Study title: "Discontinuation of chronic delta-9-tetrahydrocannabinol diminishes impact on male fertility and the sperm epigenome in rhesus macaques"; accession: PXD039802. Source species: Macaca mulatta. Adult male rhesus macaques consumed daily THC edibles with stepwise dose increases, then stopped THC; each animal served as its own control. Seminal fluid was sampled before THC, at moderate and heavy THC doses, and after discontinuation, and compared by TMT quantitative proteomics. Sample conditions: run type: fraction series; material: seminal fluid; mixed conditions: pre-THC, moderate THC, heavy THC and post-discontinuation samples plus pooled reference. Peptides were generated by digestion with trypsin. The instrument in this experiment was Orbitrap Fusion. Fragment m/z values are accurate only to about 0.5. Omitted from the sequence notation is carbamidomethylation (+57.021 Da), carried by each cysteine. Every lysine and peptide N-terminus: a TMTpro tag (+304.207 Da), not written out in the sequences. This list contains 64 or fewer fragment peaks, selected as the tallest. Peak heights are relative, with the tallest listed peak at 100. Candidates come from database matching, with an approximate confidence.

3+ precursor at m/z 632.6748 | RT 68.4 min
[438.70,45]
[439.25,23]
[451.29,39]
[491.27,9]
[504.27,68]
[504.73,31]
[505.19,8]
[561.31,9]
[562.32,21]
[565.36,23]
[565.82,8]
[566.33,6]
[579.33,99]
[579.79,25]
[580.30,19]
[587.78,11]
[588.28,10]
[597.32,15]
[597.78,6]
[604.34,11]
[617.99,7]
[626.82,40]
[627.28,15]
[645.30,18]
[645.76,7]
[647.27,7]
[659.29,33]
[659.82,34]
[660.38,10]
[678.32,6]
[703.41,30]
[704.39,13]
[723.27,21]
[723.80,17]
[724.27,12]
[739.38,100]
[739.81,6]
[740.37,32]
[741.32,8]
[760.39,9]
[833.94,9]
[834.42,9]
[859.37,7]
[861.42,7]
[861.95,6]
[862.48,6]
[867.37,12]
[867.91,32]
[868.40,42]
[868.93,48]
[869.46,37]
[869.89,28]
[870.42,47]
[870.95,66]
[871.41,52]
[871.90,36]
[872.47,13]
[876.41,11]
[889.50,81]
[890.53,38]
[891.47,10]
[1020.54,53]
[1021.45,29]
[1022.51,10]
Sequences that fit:
1. WLVGEMHCQK [confident]
Elemental formula: C72[13C]14H136N18[15N]4O21S2
Theoretical neutral mass: 1895.0043 Da
Error: -0.9 ppm
Matched intensity: 50%
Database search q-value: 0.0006
Neutral mass: 1895.003 Da
Ions assigned: 739.38 is y3, 579.33 is y2, 889.50 is b5, 504.27 is y5^2, 1020.54 is b6, 438.70 is y4^2, 626.82 is p-H2O^3, 451.29 is y1, 890.53 is b5 isotope, 659.82 is b8^2, 703.41 is b3 or y9^2, 1021.45 is b6 isotope, 579.79 is b7^2, 562.32 is y2-NH3, 723.27 is b9^2, 597.32 is y7^2, 876.41 is y4, 604.34 is b2, 561.31 is y2-H2O, 760.39 is b4, 491.27 is b1, 647.27 is y8^2, 859.37 is y4-NH3